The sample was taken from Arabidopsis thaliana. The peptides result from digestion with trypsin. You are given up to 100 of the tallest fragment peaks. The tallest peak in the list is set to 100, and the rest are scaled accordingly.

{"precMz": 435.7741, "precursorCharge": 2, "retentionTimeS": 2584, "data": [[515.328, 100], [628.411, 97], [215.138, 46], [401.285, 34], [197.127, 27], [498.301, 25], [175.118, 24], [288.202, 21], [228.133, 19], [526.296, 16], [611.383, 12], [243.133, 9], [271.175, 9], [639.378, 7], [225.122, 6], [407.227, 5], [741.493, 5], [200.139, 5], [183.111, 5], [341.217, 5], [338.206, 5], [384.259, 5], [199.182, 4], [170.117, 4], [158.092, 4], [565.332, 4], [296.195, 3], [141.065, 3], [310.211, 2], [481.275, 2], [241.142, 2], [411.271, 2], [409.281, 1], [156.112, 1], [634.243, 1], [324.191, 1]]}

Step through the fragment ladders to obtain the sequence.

The precursor has m/z 435.7741 and charge 2+, which gives a neutral mass of 869.534 Da.

The y ions, taken from the C-terminus, build up from water plus a proton (19.018):
y1 175.118: +156.100 = R
y2 288.202: +113.084 = L/I
y3 401.285: +113.083 = L/I
y4 515.328: +114.043 = N
y5 628.411: +113.083 = L/I
y6 741.493: +113.082 = L/I
Beyond the last y ion, up to the whole peptide (MH+): 129.05 = E

The sequence assigned to this spectrum is ELLNLLR, and its computed mass is 869.533 Da. Note that the steps do not separate L from I.

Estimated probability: 99%
Explained peaks: y1 = 175.118; y2 = 288.202; y3 = 401.285; y4 = 515.328; y5 = 628.411; y6 = 741.493; b2 = 243.133; y1-NH3 = 158.092; y2-NH3 = 271.175; y3-NH3 = 384.259; y4-NH3 = 498.301; y5-NH3 = 611.383; b2-H2O = 225.122; b3-H2O = 338.206; b5-H2O = 565.332; a2 = 215.138; internal-LN-CO = 200.139; internal-LN = 228.133; internal-LLN = 341.217